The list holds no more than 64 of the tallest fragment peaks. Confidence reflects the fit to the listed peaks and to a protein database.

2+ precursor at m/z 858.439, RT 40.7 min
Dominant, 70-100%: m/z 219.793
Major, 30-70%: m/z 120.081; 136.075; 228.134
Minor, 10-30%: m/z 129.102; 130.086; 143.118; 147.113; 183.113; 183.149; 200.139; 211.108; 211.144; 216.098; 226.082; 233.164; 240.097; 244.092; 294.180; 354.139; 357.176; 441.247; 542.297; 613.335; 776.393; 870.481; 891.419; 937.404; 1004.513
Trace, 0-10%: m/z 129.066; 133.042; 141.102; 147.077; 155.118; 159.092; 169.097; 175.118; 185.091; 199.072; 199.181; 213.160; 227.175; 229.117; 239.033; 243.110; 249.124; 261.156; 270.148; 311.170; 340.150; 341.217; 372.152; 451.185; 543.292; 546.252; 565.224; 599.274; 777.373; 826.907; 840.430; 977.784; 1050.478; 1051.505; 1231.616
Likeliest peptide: LNEQNILDYATFFK - very high, 99%
Mods: none
Elemental formula: C80H118N18O24
Theoretical neutral mass: 1714.8566 Da
Intensity explained: 55%
Source protein: PH domain-containing protein (PF3D7_1141300, Q8IHV2)
Location: 691-704
Order not fixed by the main ion series: L1-N2
Peak annotations:
mz,ion
147.11,y1
294.18,y2
441.25,y3
542.30,y4
613.34,y5
776.39,y6
891.42,y7
1004.51,y8
1231.62,y10
228.13,b2
357.18,b3
599.27,b5
129.10,y1-H2O
130.09,y1-NH3
211.11,b2-NH3
340.15,b3-NH3
200.14,a2
199.18,internal-IL-CO
216.10,internal-NE-CO
226.08,internal-NE-H2O
227.18,internal-IL
229.12,internal-LD
243.11,internal-QN
244.09,internal-NE
249.12,internal-TF
341.22,internal-NIL
354.14,internal-NEQ-H2O
372.15,internal-NEQ
120.08,F immonium
136.08,Y immonium

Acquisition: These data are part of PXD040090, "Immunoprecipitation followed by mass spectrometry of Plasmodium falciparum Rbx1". Organism of origin: Plasmodium falciparum 3D7. Proteins were proteolysed with trypsin. Spectra were recorded on Q Exactive HF using HCD fragmentation.